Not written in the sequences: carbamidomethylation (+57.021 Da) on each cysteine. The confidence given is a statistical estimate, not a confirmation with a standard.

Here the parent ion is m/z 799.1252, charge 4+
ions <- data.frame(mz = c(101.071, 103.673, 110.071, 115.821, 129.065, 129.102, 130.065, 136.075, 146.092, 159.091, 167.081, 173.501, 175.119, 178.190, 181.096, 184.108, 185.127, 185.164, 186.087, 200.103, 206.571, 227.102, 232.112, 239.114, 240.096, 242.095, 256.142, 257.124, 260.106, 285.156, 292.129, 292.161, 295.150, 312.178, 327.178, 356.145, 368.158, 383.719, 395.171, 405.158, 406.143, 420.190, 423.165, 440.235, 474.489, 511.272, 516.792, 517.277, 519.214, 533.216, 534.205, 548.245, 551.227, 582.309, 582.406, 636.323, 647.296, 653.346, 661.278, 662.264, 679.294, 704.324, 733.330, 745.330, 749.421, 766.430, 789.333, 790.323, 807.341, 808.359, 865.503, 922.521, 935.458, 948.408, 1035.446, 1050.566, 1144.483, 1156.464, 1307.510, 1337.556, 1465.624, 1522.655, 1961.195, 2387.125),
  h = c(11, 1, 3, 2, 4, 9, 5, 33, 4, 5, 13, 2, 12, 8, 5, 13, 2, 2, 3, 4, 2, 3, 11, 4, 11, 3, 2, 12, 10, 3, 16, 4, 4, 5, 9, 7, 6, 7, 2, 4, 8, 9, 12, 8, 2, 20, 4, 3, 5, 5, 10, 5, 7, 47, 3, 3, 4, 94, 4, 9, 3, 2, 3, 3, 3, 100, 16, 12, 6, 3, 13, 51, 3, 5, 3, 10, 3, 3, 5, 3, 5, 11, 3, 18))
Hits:
  QMYQQQPEEYKDWSSGSAQGVIAAAQHR (99%)
Mods: none; Formula: C137H205N41O46S; Error: +1.1 ppm; Cleavages seen: 15 of 27
Labelled peaks: a1+ = 101.07, imm H = 110.07, imm Y = 136.08, imm W = 159.09, y1+ = 175.12, int. IA = 185.13, int. QG = 186.09, int. AQ = 200.10, int. PE = 227.10, a2+ = 232.11, b2-H2O+ = 242.10, y4++ = 256.14, int. QQ = 257.12, b2+ = 260.11, int. QGV = 285.16, int. YQ = 292.13, y2-NH3+ = 295.15, y2+ = 312.18, y6++ = 327.18, int. PEE = 356.15, y7++ = 383.72, a3+ = 395.17, b3-H2O+ = 405.16, b3-NH3+ = 406.14, int. YQQ = 420.19, b3+ = 423.17, y3+ = 440.24, y4+ = 511.27, y10-NH3++ = 517.28, b4-H2O+ = 533.22, b4-NH3+ = 534.21, int. YQQQ = 548.25, b4+ = 551.23, y5+ = 582.31, y6-NH3+ = 636.32, y6+ = 653.35, b5-H2O+ = 661.28, b5-NH3+ = 662.26, b5+ = 679.29, y7+ = 766.43, b6-H2O+ = 789.33, b6-NH3+ = 790.32, b6+ = 807.34, y8+ = 865.50, y9+ = 922.52, y10+ = 1050.57, b9-H2O+ = 1144.48, y22+ = 2387.13

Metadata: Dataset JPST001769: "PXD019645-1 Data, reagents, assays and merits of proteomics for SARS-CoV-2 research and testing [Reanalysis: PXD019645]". For digestion, trypsin was used. The data come from Orbitrap Fusion Lumos.